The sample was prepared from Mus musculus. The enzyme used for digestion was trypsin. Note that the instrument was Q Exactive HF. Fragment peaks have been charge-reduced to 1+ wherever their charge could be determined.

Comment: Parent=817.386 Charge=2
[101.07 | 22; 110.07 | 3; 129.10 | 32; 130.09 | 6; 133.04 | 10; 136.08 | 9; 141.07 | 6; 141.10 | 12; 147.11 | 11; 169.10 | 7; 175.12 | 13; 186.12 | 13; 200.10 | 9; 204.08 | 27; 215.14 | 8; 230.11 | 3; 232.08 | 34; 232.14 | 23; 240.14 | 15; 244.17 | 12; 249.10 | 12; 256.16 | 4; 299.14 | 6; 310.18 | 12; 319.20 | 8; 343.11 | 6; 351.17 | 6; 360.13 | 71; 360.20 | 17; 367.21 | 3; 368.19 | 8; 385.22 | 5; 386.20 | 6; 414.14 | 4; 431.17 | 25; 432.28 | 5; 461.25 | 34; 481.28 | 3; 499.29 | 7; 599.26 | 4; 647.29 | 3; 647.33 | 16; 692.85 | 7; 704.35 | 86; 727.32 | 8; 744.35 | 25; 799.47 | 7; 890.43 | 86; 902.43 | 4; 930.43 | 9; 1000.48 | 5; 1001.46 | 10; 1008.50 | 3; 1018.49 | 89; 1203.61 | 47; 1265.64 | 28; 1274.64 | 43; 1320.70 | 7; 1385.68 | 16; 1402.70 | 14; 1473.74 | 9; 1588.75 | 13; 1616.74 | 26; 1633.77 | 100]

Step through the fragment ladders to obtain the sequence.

With m/z 817.386 and charge 2+, the precursor has a neutral mass of 1632.757 Da.

Starting from water plus a proton (19.018), the y series reads from the C-terminus:
y1 175.12: +156.10 = R
y2 232.14: +57.02 = G
y3 360.20: +128.06 = Q
y4 461.25: +101.05 = T
y5 647.33: +186.08 = W
y6 704.35: +57.02 = G
y7 890.43: +186.08 = W
y8 1018.49: +128.06 = Q
y9 1203.61: +185.12 = K(+57.02)
y10 1274.64: +71.03 = A
y11 1402.70: +128.06 = Q
y12 1473.74: +71.04 = A
Last y -> MH+ (whole peptide): 160.02 = C(+57.02)

b series, N-terminal end first, starting from the mass of a proton (1.007):
b2 232.08: +231.07 = a gap consistent with A + C(+57.02)
b3 360.13: +128.05 = Q
b4 431.17: +71.04 = A
b? 744.35: +313.18 = residues not identified by this step
b? 930.43: +186.08 = W

The peptide assignment is C(+57.02)AQAK(+57.02)QWGWTQGR, for which the calculated mass is 1632.758 Da.

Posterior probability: 0.90
Identified fragments: y1 +R = 175.12, y2 +G = 232.14, y3 +Q = 360.20, y4 +T = 461.25, y5 +W = 647.33, y6 +G = 704.35, y7 +W = 890.43, y8 +Q = 1018.49, y9 +K(+57.02) = 1203.61, y10 +A = 1274.64, y11 +Q = 1402.70, y12 +A = 1473.74, b2 +C(+57.02)A = 232.08, b3 +Q = 360.13, b4 +A = 431.17, b6 +K(+57.02)Q = 744.35, b7 +W = 930.43, y8-H2O = 1000.48, y8-NH3 = 1001.46, y11-NH3 = 1385.68, y11-H2O 2+ = 692.85, b3-NH3 = 343.11, b4-NH3 = 414.14, b5-NH3 = 599.26, b6-NH3 = 727.32, a1 = 133.04, a2 = 204.08, a7 = 902.43, precursor = 1633.77, AQ internal = 200.10, TQ internal = 230.11, QAK(+57.02) internal = 385.22, imm Q = 101.07